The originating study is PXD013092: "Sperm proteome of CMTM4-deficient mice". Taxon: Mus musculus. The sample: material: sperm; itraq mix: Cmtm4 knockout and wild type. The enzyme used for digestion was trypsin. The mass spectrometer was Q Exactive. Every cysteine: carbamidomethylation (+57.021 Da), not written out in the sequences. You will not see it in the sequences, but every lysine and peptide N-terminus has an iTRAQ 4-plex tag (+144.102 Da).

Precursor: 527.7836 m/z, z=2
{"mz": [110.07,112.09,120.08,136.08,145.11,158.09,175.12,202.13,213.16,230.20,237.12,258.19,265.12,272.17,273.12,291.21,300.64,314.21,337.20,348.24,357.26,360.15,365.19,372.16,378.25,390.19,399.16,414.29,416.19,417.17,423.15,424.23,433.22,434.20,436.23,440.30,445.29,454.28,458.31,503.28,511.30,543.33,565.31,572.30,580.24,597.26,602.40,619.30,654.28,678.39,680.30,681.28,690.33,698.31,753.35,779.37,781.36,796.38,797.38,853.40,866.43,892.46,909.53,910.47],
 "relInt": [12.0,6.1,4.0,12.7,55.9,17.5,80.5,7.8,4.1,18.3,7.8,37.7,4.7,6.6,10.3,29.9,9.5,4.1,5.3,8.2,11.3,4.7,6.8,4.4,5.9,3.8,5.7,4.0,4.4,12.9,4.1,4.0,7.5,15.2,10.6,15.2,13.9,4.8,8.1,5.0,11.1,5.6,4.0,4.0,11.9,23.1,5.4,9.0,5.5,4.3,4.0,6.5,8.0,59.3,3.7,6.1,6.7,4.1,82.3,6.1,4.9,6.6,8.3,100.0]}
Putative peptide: LVTYGSDR (0.99)
Elemental formula: C43[13C]3H75N12[15N]O15
Theoretical neutral mass: 1053.5577 Da
Precursor mass error: -4.7 ppm
Intensity explained: 59%
Bond coverage: 6 of 7
Protein match: Propionyl-CoA carboxylase alpha chain, mitochondrial (Pcca, Q91ZA3)
Species: Mus musculus
Measured neutral mass: 1053.553 Da
Order not fixed by the main ion series: S6-D7
Peaks accounted for: 175.12 -> y1, 434.20 -> y4, 597.26 -> y5, 698.31 -> y6, 797.38 -> y7, 258.19 -> b1, 357.26 -> b2, 458.31 -> b3, 678.39 -> b5, 158.09 -> y1-NH3, 273.12 -> y2-NH3, 360.15 -> y3-NH3, 416.19 -> y4-H2O, 417.17 -> y4-NH3, 580.24 -> y5-NH3, 680.30 -> y6-H2O, 681.28 -> y6-NH3, 779.37 -> y7-H2O, 440.30 -> b3-H2O, 230.20 -> a1, 237.12 -> int TY-CO, 265.12 -> int TY, 423.15 -> int YGSD, 112.09 -> immonium R-NH3, 136.08 -> immonium Y, 145.11 -> cleaved tag